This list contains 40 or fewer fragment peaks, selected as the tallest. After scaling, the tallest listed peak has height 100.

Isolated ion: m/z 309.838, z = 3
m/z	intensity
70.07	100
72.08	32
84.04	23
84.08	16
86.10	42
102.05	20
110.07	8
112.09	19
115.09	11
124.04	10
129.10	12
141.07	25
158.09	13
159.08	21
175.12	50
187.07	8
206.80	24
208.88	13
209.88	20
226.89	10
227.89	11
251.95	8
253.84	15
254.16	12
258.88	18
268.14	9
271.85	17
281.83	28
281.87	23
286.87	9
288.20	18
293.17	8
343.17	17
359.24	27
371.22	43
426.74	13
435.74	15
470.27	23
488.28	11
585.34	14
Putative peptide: GQ[Deamidated]RPEAIR
Match confidence: high, 98%
Modified residues: deamidation on Q2; Calculated monoisotopic mass: 926.4934 Da; Cleavages seen: 7 of 7; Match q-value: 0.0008; Protein match: EH domain-containing protein 2 (Ehd2, Q8BH64); Residues: 12-19; Protein's organism: Mus musculus; Stretches of unproven order: none
Marked peaks:
* 70.07 = imm. P
* 175.12 = y1
* 371.22 = y6(2+)
* 86.10 = imm. L/I
* 359.24 = y3
* 84.04 = imm. E-H2O
* 470.27 = y4-H2O
* 159.08 = a2
* 102.05 = imm. E
* 112.09 = imm. R-NH3
* 288.20 = y2
* 343.17 = b3
* 435.74 = y7(2+)
* 585.34 = y5
* 158.09 = y1-NH3
* 426.74 = y7-H2O(2+)
* 254.16 = internal RP
* 488.28 = y4
* 293.17 = y5(2+)
* 187.07 = b2

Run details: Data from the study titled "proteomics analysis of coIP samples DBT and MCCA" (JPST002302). Derived from Mus musculus. Experimental condition: treatment: anti-DBT antibody pull-down. The protease used was trypsin. Spectra from Q Exactive, fragmentation method HCD.